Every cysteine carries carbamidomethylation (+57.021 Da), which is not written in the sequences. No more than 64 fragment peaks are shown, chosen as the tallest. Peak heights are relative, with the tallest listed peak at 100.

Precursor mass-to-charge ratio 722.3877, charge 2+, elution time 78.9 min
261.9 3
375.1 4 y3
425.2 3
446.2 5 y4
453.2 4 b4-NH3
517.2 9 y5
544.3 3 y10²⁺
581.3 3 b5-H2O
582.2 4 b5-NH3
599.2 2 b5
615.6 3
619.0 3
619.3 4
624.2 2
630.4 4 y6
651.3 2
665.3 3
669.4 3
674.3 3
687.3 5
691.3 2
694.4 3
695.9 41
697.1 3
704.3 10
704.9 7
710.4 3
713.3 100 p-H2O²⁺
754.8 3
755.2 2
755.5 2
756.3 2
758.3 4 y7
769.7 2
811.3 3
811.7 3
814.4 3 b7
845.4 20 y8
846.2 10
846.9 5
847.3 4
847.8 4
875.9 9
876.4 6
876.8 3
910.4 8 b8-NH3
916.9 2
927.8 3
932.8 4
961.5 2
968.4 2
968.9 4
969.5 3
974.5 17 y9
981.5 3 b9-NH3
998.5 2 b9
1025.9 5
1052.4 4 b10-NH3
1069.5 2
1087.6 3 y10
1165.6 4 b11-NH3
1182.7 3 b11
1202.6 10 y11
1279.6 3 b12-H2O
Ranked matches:
#1 QIDLESQIAALDK 99%
Formula: C62H106N16O23
Calculated monoisotopic mass: 1442.7617 Da
Precursor error: -0.6 ppm
Matched intensity: 54%
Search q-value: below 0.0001
Neutral mass: 1442.761 Da
Residues whose order the peaks leave open: Q1-I2, D12-K13

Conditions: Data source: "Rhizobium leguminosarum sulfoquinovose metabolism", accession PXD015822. Derived from Rhizobium cf. leguminosarum. Whole-cell lysates in SDS buffer, acetone precipitation, urea/thiourea resuspension, TCEP reduction, chloroacetamide alkylation, overnight trypsin digestion, C18 StageTip cleanup; label-free DDA on LTQ Orbitrap Elite. Conditions of this sample: material: whole cell lysate; treatment: sulfoquinovose. The protein sample was treated with trypsin for digestion. The instrument in this experiment was LTQ Orbitrap Elite; ions were fragmented by CID. Low-resolution MS/MS; allow 0.5 m/z on fragment masses.